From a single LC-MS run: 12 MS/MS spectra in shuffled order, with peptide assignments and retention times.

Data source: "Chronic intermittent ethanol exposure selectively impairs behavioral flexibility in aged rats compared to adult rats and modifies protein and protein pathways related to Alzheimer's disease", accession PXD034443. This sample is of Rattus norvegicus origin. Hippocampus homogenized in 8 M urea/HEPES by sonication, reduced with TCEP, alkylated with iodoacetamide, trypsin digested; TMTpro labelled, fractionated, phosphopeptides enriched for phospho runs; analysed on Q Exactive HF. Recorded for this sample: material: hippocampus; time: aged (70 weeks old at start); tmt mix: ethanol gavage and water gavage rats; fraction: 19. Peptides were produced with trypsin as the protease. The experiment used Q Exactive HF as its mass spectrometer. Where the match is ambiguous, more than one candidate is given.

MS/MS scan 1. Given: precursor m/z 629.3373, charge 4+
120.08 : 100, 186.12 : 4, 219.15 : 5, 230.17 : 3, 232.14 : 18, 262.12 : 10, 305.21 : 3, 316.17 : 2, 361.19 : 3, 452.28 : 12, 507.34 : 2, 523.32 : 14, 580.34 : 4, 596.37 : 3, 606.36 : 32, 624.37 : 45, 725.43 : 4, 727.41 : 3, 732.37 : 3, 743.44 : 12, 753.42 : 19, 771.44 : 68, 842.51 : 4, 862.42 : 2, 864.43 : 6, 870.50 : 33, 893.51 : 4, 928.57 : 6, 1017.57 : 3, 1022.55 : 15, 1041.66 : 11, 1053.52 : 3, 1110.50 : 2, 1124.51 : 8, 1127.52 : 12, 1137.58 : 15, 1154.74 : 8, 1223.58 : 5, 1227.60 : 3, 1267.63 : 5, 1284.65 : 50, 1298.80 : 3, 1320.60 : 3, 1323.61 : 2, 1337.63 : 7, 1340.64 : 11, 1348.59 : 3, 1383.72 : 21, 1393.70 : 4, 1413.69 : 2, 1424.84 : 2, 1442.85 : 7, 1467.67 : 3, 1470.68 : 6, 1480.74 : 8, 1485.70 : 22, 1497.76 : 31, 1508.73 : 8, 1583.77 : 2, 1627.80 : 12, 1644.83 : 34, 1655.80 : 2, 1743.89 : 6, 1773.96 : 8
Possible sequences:
1) [TMTpro]-FATFVFNVFDENK[TMTpro]DGR, probability 99%
Explained peaks: 232.14 -> y2+; 893.51 -> y5+; 1022.55 -> y6+; 1137.58 -> y7+; 1284.65 -> y8+; 1383.72 -> y9+; 1497.76 -> y10+; 1644.83 -> y11+; 1743.89 -> y12+; 452.28 -> b1+; 523.32 -> b2+; 624.37 -> b3+; 771.44 -> b4+; 870.50 -> b5+; 1017.57 -> b6+; 1267.63 -> y8-NH3+; 1480.74 -> y10-NH3+; 1627.80 -> y11-NH3+; 606.36 -> b3-H2O+; 753.42 -> b4-H2O+; 596.37 -> a3+; 743.44 -> a4+; 842.51 -> a5+; 262.12 -> FN internal; 361.19 -> VFN internal; 120.08 -> immonium F; 305.21 -> intact tag
Recorded at 94.0 min

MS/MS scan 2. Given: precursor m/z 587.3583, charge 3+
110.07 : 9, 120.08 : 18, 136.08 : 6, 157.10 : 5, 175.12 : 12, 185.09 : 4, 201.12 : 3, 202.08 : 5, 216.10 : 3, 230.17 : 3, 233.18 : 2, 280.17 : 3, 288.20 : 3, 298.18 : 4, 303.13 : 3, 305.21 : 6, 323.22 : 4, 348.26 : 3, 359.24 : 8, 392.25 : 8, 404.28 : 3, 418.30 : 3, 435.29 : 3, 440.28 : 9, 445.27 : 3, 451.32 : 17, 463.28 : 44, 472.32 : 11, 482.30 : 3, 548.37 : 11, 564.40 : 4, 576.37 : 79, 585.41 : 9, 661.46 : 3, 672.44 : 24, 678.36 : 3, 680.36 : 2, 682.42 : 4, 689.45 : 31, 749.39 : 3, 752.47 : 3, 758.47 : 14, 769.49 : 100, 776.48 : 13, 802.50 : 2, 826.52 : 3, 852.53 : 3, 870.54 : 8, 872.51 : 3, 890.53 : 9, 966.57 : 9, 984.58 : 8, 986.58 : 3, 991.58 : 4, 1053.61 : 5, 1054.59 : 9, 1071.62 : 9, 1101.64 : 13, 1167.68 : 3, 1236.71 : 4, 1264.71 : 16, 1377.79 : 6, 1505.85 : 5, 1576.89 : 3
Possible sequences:
1) [TMTpro]-SAILSNTPSLLALR, probability 99%
Explained peaks: 175.12 -> y1+; 288.20 -> y2+; 359.24 -> y3+; 472.32 -> y4+; 585.41 -> y5+; 672.44 -> y6+; 769.49 -> y7+; 870.54 -> y8+; 984.58 -> y9+; 1071.62 -> y10+; 392.25 -> b1+; 463.28 -> b2+; 576.37 -> b3+; 689.45 -> b4+; 776.48 -> b5+; 890.53 -> b6+; 991.58 -> b7+; 752.47 -> y7-NH3+; 852.53 -> y8-H2O+; 966.57 -> y9-H2O+; 1053.61 -> y10-H2O+; 1054.59 -> y10-NH3+; 1167.68 -> y11-NH3+; 445.27 -> b2-H2O+; 758.47 -> b5-H2O+; 872.51 -> b6-H2O+; 435.29 -> a2+; 548.37 -> a3+; 661.46 -> a4+; 157.10 -> PS-CO internal; 185.09 -> PS internal; 201.12 -> LS internal; 202.08 -> SN internal; 216.10 -> NT internal; 280.17 -> PSL-H2O internal; 298.18 -> PSL internal; 303.13 -> SNT internal; 482.30 -> PSLLA internal; 305.21 -> intact tag
Recorded at 86.0 min

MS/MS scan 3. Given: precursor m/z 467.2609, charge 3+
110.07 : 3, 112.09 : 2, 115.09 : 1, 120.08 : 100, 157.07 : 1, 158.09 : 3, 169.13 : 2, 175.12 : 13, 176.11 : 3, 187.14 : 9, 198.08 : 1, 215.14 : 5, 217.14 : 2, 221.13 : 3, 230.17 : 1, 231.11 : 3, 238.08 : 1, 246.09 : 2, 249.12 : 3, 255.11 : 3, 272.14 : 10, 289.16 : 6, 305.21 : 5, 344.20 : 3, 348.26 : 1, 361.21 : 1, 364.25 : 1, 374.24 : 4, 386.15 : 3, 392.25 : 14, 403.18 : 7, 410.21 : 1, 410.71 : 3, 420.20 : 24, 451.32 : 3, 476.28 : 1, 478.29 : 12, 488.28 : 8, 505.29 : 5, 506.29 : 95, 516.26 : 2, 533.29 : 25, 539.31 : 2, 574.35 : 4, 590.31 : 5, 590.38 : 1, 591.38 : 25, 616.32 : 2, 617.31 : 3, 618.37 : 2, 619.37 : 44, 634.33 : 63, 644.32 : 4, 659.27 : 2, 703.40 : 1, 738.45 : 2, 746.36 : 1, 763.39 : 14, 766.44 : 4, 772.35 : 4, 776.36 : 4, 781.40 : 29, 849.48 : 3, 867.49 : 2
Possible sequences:
1) [TMTpro]-SNIFTLMNR, probability 99%
Explained peaks: 175.12 -> y1+; 289.16 -> y2+; 420.20 -> y3+; 533.29 -> y4+; 634.33 -> y5+; 781.40 -> y6+; 392.25 -> b1+; 506.29 -> b2+; 619.37 -> b3+; 766.44 -> b4+; 867.49 -> b5+; 158.09 -> y1-NH3+; 272.14 -> y2-NH3+; 403.18 -> y3-NH3+; 516.26 -> y4-NH3+; 616.32 -> y5-H2O+; 617.31 -> y5-NH3+; 763.39 -> y6-H2O+; 488.28 -> b2-H2O+; 849.48 -> b5-H2O+; 364.25 -> a1+; 478.29 -> a2+; 591.38 -> a3+; 738.45 -> a4+; 187.14 -> TL-CO internal; 215.14 -> TL internal; 221.13 -> FT-CO internal; 231.11 -> FT-H2O internal; 246.09 -> MN internal; 249.12 -> FT internal; 112.09 -> immonium R-NH3; 120.08 -> immonium F; 305.21 -> intact tag
Recorded at 74.0 min

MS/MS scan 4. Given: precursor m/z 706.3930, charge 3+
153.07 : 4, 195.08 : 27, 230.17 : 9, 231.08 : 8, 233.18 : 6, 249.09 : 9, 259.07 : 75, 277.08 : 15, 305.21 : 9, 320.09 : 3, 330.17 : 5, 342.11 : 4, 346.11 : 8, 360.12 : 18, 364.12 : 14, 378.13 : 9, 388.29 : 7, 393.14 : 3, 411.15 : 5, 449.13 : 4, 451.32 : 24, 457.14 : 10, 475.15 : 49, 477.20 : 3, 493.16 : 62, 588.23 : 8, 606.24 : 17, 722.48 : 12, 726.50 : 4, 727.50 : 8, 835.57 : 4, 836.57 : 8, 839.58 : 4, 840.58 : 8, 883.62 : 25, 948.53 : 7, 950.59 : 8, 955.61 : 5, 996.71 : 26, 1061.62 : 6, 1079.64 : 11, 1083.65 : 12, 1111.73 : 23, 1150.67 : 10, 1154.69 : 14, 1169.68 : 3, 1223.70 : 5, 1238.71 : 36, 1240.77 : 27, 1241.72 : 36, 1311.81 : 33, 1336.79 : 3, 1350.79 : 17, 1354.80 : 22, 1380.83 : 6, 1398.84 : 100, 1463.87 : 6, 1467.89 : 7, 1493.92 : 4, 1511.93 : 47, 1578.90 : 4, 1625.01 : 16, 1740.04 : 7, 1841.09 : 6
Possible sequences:
1) [Acetyl]-SM[Oxidation]TDLLSAEDIK[TMTpro]K[TMTpro], probability 99%
Explained peaks: 451.32 -> y1+; 883.62 -> y2+; 996.71 -> y3+; 1111.73 -> y4+; 1240.77 -> y5+; 1311.81 -> y6+; 1398.84 -> y7+; 1511.93 -> y8+; 1625.01 -> y9+; 1740.04 -> y10+; 1841.09 -> y11+; 277.08 -> b2+; 378.13 -> b3+; 493.16 -> b4+; 606.24 -> b5+; 1380.83 -> y7-H2O+; 1493.92 -> y8-H2O+; 259.07 -> b2-H2O+; 360.12 -> b3-H2O+; 475.15 -> b4-H2O+; 588.23 -> b5-H2O+; 249.09 -> a2+; 330.17 -> TDL internal; 346.11 -> M[Oxidation]TD-H2O internal; 364.12 -> M[Oxidation]TD internal; 477.20 -> M[Oxidation]TDL internal; 305.21 -> intact tag
Recorded at 71.0 min

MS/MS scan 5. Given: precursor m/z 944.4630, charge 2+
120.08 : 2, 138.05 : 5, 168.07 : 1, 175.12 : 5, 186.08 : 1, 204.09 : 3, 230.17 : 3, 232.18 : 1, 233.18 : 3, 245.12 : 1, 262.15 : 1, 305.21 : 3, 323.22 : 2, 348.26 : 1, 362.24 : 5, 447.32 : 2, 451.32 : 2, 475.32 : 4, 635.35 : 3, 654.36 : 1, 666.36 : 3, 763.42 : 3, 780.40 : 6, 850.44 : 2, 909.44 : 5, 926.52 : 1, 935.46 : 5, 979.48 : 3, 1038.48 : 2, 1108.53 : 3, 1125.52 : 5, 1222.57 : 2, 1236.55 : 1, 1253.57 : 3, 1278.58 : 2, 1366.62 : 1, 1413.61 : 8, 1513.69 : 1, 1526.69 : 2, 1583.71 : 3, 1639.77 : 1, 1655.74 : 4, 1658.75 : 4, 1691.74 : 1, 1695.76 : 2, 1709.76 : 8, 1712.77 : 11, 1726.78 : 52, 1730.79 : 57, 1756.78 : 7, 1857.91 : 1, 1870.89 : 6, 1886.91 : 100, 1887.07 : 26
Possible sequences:
1) [TMTpro]-GIC[Carbamidomethyl]QSEENGSFLSR, probability 99%
Explained peaks: 175.12 -> y1+; 262.15 -> y2+; 666.36 -> y6+; 780.40 -> y7+; 909.44 -> y8+; 1038.48 -> y9+; 1125.52 -> y10+; 1253.57 -> y11+; 1413.61 -> y12+; 1526.69 -> y13+; 362.24 -> b1+; 475.32 -> b2+; 635.35 -> b3+; 850.44 -> b5+; 979.48 -> b6+; 1108.53 -> b7+; 1222.57 -> b8+; 1366.62 -> b10+; 1513.69 -> b11+; 245.12 -> y2-NH3+; 1236.55 -> y11-NH3+; 447.32 -> a2+; 935.46 -> prec-H2O++; 120.08 -> immonium F; 305.21 -> intact tag
Recorded at 51.3 min

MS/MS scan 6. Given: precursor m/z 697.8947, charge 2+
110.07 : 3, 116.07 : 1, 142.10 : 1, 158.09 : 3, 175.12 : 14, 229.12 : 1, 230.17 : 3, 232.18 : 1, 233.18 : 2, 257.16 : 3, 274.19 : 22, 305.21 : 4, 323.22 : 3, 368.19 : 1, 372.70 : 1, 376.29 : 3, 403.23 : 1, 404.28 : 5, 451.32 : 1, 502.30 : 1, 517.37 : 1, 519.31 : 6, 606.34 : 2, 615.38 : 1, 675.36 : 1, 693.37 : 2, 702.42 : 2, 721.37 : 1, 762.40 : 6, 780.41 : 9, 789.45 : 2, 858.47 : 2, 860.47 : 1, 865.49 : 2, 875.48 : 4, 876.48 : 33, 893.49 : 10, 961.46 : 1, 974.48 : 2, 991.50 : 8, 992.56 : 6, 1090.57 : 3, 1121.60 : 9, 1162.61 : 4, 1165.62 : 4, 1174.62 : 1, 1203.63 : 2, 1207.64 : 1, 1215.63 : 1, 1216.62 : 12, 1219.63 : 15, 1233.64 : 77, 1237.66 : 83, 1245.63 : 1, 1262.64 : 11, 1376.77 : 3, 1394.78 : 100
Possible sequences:
1) [TMTpro]-VDSSSLVEVR, probability 99%
Explained peaks: 175.12 -> y1+; 274.19 -> y2+; 403.23 -> y3+; 502.30 -> y4+; 615.38 -> y5+; 702.42 -> y6+; 789.45 -> y7+; 876.48 -> y8+; 991.50 -> y9+; 404.28 -> b1+; 519.31 -> b2+; 606.34 -> b3+; 693.37 -> b4+; 780.41 -> b5+; 893.49 -> b6+; 992.56 -> b7+; 1121.60 -> b8+; 158.09 -> y1-NH3+; 257.16 -> y2-NH3+; 858.47 -> y8-H2O+; 974.48 -> y9-NH3+; 675.36 -> b4-H2O+; 762.40 -> b5-H2O+; 875.48 -> b6-H2O+; 376.29 -> a1+; 865.49 -> a6+; 1394.78 -> prec+; 305.21 -> intact tag
Recorded at 53.2 min

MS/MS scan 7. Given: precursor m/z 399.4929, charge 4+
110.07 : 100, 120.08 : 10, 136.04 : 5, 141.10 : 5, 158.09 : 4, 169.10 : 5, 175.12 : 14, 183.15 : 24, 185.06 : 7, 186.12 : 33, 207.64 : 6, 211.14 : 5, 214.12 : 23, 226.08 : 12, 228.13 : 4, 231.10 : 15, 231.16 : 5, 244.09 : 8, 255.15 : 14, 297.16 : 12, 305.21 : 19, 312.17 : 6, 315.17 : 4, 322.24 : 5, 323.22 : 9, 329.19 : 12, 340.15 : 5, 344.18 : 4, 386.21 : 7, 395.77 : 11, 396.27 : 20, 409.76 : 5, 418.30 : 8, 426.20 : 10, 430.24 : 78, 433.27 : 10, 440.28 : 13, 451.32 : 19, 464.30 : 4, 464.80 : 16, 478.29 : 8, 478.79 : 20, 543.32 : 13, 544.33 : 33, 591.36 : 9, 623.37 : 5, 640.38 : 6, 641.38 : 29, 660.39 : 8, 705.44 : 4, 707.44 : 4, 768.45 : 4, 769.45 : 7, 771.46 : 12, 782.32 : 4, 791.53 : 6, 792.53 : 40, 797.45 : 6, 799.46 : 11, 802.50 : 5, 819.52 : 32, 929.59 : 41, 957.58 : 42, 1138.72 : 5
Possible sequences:
1) [TMTpro]-RFPLHPLTGPR, probability 99%
Explained peaks: 175.12 -> y1+; 329.19 -> y3+; 430.24 -> y4+; 543.32 -> y5+; 640.38 -> y6+; 231.16 -> b1++; 705.44 -> b3+; 409.76 -> b4++; 478.29 -> b5++; 158.09 -> y1-NH3+; 255.15 -> y2-NH3+; 312.17 -> y3-NH3+; 591.36 -> b2-NH3+; 110.07 -> immonium H; 120.08 -> immonium F; 305.21 -> intact tag
Recorded at 39.2 min

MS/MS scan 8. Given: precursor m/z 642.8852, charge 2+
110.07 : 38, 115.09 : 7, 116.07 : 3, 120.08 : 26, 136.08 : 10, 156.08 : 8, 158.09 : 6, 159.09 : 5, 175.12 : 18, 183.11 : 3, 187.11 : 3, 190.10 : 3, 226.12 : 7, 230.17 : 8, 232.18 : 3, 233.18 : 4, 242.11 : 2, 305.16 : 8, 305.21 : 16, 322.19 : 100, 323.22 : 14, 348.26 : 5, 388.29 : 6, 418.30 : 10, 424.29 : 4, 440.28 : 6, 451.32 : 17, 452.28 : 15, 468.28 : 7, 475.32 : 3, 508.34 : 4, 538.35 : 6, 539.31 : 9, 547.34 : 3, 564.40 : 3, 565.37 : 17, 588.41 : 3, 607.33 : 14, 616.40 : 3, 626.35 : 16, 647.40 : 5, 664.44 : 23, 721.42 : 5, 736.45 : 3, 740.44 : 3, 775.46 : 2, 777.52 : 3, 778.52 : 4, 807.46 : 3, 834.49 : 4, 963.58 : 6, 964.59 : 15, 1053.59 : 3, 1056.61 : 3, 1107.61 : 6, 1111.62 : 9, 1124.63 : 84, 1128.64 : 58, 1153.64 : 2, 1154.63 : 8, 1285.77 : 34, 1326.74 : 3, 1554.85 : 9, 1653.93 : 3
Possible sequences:
1) [TMTpro]-FIVIADFR, probability 99%
Explained peaks: 175.12 -> y1+; 322.19 -> y2+; 452.28 -> b1+; 565.37 -> b2+; 664.44 -> b3+; 777.52 -> b4+; 963.58 -> b6+; 158.09 -> y1-NH3+; 305.16 -> y2-NH3+; 424.29 -> a1+; 120.08 -> immonium F; 305.21 -> intact tag
Recorded at 88.0 min

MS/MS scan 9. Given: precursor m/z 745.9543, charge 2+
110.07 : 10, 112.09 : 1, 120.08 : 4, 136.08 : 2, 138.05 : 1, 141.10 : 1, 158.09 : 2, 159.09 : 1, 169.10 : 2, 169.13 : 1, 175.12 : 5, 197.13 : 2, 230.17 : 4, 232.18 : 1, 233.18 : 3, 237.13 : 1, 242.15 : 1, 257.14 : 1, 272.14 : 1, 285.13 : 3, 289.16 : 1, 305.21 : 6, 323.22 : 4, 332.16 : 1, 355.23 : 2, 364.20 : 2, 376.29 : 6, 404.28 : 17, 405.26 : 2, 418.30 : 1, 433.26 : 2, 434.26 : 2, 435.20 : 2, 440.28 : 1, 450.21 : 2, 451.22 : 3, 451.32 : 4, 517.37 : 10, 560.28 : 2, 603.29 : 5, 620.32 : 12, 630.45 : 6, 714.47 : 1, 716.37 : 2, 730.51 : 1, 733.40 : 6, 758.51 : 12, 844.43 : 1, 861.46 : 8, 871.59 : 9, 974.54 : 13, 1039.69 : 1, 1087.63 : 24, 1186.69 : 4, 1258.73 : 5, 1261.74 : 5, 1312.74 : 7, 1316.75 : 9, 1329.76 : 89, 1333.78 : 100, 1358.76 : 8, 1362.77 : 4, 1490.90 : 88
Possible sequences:
1) [TMTpro]-VIIQLPAYGGR, probability 99%
Explained peaks: 175.12 -> y1+; 289.16 -> y3+; 620.32 -> y6+; 733.40 -> y7+; 861.46 -> y8+; 974.54 -> y9+; 1087.63 -> y10+; 404.28 -> b1+; 517.37 -> b2+; 630.45 -> b3+; 758.51 -> b4+; 871.59 -> b5+; 1039.69 -> b7+; 158.09 -> y1-NH3+; 272.14 -> y3-NH3+; 435.20 -> y4-NH3+; 603.29 -> y6-NH3+; 716.37 -> y7-NH3+; 844.43 -> y8-NH3+; 376.29 -> a1+; 730.51 -> a4+; 1490.90 -> prec+; 332.16 -> PAY internal; 355.23 -> IIQ internal; 112.09 -> immonium R-NH3; 136.08 -> immonium Y; 305.21 -> intact tag
Recorded at 78.0 min

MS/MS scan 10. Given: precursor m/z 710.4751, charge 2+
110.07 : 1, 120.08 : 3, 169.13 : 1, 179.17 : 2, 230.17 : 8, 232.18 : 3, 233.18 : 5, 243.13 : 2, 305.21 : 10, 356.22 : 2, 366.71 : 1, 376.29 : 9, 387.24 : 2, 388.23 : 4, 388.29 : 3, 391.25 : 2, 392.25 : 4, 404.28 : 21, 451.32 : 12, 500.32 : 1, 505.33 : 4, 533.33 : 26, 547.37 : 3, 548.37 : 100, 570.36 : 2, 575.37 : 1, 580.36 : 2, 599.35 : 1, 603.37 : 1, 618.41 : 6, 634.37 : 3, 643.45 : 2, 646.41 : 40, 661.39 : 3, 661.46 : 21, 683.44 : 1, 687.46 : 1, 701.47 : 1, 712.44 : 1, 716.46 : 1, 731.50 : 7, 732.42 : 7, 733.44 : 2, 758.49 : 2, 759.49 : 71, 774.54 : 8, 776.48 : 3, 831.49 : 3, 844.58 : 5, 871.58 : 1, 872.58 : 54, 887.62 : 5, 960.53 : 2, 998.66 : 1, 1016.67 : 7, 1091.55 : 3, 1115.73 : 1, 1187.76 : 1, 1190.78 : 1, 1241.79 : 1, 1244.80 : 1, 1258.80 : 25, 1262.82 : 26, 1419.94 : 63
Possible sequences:
1) [TMTpro]-VELLLPK[TMTpro], probability 85%
2) [TMTpro]-VEILIPK[TMTpro], probability 15%
I/L variants: identical fragment masses.
Explained peaks (best match): 451.32 -> y1+; 548.37 -> y2+; 661.46 -> y3+; 774.54 -> y4+; 887.62 -> y5+; 1016.67 -> y6+; 404.28 -> b1+; 533.33 -> b2+; 646.41 -> b3+; 759.49 -> b4+; 872.58 -> b5+; 643.45 -> y3-H2O+; 998.66 -> y6-H2O+; 500.32 -> y6-NH3++; 376.29 -> a1+; 505.33 -> a2+; 618.41 -> a3+; 731.50 -> a4+; 844.58 -> a5+; 701.47 -> prec-H2O++; 1419.94 -> prec+; 243.13 -> EL internal; 356.22 -> ELL internal; 305.21 -> intact tag
Likely co-fragmented peptide: [TMTpro]-SIEVENDFLPVEK[TMTpro] [z=3] - 580.36 -> y2+; 634.37 -> b3+; 733.44 -> b4+; 776.48 -> y4+; 1091.55 -> b7+
Recorded at 82.6 min

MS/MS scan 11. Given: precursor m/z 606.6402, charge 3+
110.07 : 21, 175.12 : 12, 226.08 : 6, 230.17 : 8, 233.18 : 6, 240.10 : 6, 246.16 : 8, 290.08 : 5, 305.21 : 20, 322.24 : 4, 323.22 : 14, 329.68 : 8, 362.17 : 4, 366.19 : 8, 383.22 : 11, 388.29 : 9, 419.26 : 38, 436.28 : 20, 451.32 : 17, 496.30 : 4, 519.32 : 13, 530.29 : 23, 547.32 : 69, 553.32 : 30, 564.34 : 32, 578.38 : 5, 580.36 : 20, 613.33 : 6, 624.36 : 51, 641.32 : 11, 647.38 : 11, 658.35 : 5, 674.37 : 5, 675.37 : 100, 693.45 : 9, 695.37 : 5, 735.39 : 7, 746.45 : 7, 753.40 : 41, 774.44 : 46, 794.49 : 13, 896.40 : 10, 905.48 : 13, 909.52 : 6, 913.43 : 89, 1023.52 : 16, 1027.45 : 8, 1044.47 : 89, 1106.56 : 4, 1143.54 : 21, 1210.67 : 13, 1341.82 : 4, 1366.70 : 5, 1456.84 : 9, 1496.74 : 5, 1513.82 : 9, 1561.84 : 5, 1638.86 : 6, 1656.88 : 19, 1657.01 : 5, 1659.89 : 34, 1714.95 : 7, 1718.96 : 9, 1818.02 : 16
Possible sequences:
1) [TMTpro]-NQQVMC[Carbamidomethyl]EAGLHAR, probability 99%
Explained peaks: 175.12 -> y1+; 246.16 -> y2+; 383.22 -> y3+; 496.30 -> y4+; 553.32 -> y5+; 624.36 -> y6+; 753.40 -> y7+; 913.43 -> y8+; 1044.47 -> y9+; 1143.54 -> y10+; 419.26 -> b1+; 547.32 -> b2+; 675.37 -> b3+; 774.44 -> b4+; 905.48 -> b5+; 366.19 -> y3-NH3+; 735.39 -> y7-H2O+; 896.40 -> y8-NH3+; 1027.45 -> y9-NH3+; 530.29 -> b2-NH3+; 658.35 -> b3-NH3+; 519.32 -> a2+; 647.38 -> a3+; 746.45 -> a4+; 290.08 -> C[Carbamidomethyl]E internal; 110.07 -> immonium H; 305.21 -> intact tag
Recorded at 32.7 min

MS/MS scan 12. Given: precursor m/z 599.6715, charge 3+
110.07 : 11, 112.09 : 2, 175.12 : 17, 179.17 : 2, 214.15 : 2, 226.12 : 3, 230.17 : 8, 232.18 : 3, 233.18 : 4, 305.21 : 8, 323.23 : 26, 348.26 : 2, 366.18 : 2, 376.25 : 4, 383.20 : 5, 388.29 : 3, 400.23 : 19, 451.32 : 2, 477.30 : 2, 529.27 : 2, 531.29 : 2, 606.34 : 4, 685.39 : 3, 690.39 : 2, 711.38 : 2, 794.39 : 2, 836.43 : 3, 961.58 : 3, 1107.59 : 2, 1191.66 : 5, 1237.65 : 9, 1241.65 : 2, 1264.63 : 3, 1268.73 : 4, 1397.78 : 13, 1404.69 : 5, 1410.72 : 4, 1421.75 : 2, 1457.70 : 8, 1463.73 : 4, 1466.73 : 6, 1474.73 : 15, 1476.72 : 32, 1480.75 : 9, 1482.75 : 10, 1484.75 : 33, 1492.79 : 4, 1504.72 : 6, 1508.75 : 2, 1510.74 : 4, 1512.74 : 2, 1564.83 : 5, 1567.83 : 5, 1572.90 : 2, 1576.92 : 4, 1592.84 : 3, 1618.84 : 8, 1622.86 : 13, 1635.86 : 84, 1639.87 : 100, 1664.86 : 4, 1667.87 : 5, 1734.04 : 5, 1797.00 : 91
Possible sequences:
1) [TMTpro]-ATETEK[TMTpro]EPQR, probability 99%
Explained peaks: 175.12 -> y1+; 400.23 -> y3+; 529.27 -> y4+; 961.58 -> y5+; 1191.66 -> y7+; 1421.75 -> y9+; 711.38 -> y9++; 376.25 -> b1+; 477.30 -> b2+; 606.34 -> b3+; 836.43 -> b5+; 1268.73 -> b6+; 1397.78 -> b7+; 383.20 -> y3-NH3+; 690.39 -> b7-H2O++; 348.26 -> a1+; 1797.00 -> prec+; 112.09 -> immonium R-NH3; 305.21 -> intact tag
Recorded at 24.4 min